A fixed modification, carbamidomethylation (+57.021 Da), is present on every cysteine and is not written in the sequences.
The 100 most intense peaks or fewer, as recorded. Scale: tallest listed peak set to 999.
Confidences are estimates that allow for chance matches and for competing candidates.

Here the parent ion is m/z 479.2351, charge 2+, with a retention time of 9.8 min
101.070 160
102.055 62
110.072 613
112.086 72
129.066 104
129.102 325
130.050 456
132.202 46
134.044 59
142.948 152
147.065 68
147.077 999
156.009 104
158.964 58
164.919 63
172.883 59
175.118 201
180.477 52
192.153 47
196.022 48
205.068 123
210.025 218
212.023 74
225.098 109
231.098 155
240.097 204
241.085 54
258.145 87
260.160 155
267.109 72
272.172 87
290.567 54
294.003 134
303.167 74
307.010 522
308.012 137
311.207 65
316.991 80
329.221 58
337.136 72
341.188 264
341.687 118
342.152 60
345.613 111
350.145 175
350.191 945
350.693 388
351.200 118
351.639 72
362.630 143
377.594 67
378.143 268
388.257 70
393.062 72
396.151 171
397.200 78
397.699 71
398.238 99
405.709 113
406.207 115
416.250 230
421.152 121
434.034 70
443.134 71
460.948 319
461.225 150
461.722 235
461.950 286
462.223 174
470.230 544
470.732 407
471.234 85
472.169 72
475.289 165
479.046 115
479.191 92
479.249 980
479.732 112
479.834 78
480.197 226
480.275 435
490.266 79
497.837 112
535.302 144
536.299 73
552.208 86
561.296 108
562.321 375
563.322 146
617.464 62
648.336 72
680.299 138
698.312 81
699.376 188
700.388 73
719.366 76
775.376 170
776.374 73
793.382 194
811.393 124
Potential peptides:
1) EEHSSKLQ, 0.99
Modified residues: none
Elemental formula: C39H64N12O16
Theoretical neutral mass: 956.4563 Da
Mass error: -0.7 ppm
Share of listed intensity explained: 50%
Cleavages seen: 6 of 7
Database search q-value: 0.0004
Source protein: Semenogelin-2 (SEMG2, Q02383)
Residues: 228-235
Taxon: Homo sapiens
Measured neutral mass: 956.456 Da
Order not shown by the fragments: none
Peak identities: y1 = 147.077, y6++ = 350.191, immonium H = 110.072, p-H2O++ = 470.230, y1-NH3 = 130.050, p-H2O++ M+1 = 470.732, y6++ M+1 = 350.693, y5 = 562.321, b3-H2O = 378.143, y6-H2O++ = 341.188, SSKL internal = 416.250, b7-H2O = 793.382, y6 = 699.376, b3 = 396.151, y4 = 475.289, immonium Q = 101.070, y2 = 260.160, a2 = 231.098, y5 M+1 = 563.322, b6-H2O = 680.299, b7 = 811.393, y6-H2O++ M+1 = 341.687, b7++ = 406.207, y7-H2O++ = 405.709, HS internal = 225.098, y1-H2O = 129.066, b5-H2O = 552.208, p-H2O++ M+2 = 471.234, b6 = 698.312, b7-H2O++ = 397.200, SSK internal = 303.167, EH internal = 267.109, b7-H2O++ M+1 = 397.699, y3 = 388.257, SKL-H2O internal = 311.207, a1 = 102.055, SKL internal = 329.221, b2-H2O = 241.085

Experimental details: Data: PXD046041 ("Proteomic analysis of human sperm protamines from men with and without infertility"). This one is from Homo sapiens. The study assesses protamine isoforms and post-translational modifications in human sperm to find how they differ in infertile men with reduced sperm motility or low sperm count. Sperm from fertile normozoospermic men, infertile asthenozoospermic men and infertile oligoasthenoteratozoospermic men were analysed by top-down and bottom-up LC-MS. These bottom-up runs digest gel-isolated protamine bands with trypsin, chymotrypsin or elastase. Conditions of this sample: material: sperm; extract: acid-extracted protamines, gel bands of protamine 1 and 2. Proteins were subjected to digestion with trypsin. Data acquired on Orbitrap Fusion Lumos.